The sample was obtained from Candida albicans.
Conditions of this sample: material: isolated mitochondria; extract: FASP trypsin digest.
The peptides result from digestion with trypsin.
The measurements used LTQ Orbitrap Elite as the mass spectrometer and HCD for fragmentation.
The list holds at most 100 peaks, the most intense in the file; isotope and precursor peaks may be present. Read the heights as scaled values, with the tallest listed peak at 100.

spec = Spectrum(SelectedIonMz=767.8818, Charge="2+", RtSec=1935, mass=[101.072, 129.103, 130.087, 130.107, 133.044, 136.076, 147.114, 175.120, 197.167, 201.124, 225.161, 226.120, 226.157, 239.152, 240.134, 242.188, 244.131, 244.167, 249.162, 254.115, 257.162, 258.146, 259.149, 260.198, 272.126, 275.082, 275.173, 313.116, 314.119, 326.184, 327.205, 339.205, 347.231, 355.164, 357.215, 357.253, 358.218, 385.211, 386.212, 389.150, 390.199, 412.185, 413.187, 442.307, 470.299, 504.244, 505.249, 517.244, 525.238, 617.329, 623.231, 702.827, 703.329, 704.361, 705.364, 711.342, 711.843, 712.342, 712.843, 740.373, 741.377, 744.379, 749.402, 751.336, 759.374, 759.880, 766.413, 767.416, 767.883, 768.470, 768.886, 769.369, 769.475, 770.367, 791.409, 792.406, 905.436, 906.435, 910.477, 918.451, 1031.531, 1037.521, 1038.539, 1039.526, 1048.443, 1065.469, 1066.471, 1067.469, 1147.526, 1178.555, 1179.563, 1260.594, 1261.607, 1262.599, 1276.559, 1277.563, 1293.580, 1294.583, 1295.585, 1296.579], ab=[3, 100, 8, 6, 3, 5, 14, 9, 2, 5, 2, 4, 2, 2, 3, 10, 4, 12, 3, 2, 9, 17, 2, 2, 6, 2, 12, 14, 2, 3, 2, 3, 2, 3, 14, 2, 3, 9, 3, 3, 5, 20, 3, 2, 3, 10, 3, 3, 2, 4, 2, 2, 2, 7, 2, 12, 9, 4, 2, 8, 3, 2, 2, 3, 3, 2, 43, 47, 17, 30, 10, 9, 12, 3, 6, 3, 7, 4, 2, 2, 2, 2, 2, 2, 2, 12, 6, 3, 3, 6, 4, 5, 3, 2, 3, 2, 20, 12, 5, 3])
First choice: IKDLC(cam)NSSLNDQK
How sure: 0.99
Formula: C62H107N19O24S | Theoretical neutral mass: 1533.7457 Da | Intensity explained: 56% | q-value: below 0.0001 | Protein match: Glutamine--fructose-6-phosphate aminotransferase [isomerizing] (GFA1, P53704) | Position in protein: 557-569 | Species: Candida albicans | Order not shown by the fragments: none
Ions assigned: Q immonium (101.072); y1-H2O+ (129.103); y1-NH3+ (130.087); y1-H2O+ isotope (130.107); C(cam) immonium (133.044); y1+ (147.114); b2-NH3+ (225.161); b2+ (242.188); y2-H2O+ (257.162); y2-NH3+ (258.146); y2-NH3+ isotope (259.149); y2+ (275.173); b3-H2O+ (339.205); b3+ (357.215); b3+ isotope (358.218); internal DLC(cam) (389.150); y3+ (390.199); a4+ (442.307); b4+ (470.299); y4+ (504.244); y4+ isotope (505.249); internal KDLC(cam) (517.244); y5+ (617.329); y12-NH3++ (702.827); y12-NH3++ isotope (703.329); y6+ (704.361); y6+ isotope (705.364); y12++ (711.342); y12++ isotope (711.843); y12++ 2nd isotope (712.342); y12++ 3rd isotope (712.843); b6+ (744.379); parent-NH3++ (759.374); parent-NH3++ isotope (759.880); parent++ (767.883); y8+ (905.436); y8+ isotope (906.435); b9+ (1031.531); y9-NH3+ (1048.443); y9+ (1065.469); y9+ isotope (1066.471); y9+ 2nd isotope (1067.469); y10+ (1178.555); y10+ isotope (1179.563); b11+ (1260.594); b11+ isotope (1261.607); b11+ 2nd isotope (1262.599); y11-NH3+ (1276.559); y11-NH3+ isotope (1277.563); y11+ (1293.580); y11+ isotope (1294.583); y11+ 2nd isotope (1295.585); y11+ 3rd isotope (1296.579)